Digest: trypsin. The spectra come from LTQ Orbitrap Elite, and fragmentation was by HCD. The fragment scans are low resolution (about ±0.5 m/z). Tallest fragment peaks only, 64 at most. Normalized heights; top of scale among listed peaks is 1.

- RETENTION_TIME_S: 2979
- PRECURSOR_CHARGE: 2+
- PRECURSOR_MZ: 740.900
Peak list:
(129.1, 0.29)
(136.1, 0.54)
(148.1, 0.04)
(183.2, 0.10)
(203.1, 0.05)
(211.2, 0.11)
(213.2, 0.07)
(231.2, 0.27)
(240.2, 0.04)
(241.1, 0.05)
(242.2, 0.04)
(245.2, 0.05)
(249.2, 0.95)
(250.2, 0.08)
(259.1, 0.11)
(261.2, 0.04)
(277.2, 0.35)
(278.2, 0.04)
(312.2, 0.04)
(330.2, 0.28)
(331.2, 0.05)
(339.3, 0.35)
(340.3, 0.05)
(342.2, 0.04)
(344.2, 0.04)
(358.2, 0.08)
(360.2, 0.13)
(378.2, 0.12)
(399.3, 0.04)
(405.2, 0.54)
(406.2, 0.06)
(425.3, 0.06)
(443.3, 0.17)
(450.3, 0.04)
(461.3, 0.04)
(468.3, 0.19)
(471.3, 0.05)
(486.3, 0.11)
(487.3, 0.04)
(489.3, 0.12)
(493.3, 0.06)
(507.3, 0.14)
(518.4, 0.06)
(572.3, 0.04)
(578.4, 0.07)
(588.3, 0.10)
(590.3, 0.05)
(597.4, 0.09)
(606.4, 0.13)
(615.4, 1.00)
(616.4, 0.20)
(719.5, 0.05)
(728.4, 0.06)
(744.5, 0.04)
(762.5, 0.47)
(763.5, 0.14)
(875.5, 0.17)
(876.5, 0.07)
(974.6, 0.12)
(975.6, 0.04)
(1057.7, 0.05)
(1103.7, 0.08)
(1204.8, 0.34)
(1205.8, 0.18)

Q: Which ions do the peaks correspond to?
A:
| m/z | ion |
|---|---|
| 148.1 | y1+ +E |
| 405.2 | y3+ +KE |
| 518.4 | y4+ +I |
| 615.4 | y5+ +P |
| 762.5 | y6+ +F |
| 875.5 | y7+ +L |
| 974.6 | y8+ +V |
| 1103.7 | y9+ +E |
| 378.2 | b3+ +YIT |
| 507.3 | b4+ +E |
| 606.4 | b5+ +V |
| 719.5 | b6+ +L |
| 597.4 | y5-H2O+ |
| 744.5 | y6-H2O+ |
| 360.2 | b3-H2O+ |
| 489.3 | b4-H2O+ |
| 588.3 | b5-H2O+ |
| 249.2 | a2+ |
| 578.4 | a5+ |
| 259.1 | y2-H2O+ or b2-H2O+ |
| 277.2 | y2+ or b2+ |
| 1204.8 | y10+ or b10+ |
| 406.2 | y3+ M+1 |
| 616.4 | y5+ M+1 |
| 763.5 | y6+ M+1 |
| 876.5 | y7+ M+1 |
| 975.6 | y8+ M+1 |

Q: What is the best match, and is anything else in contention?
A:
- YITEVLFPIKEE (confidence 0.99)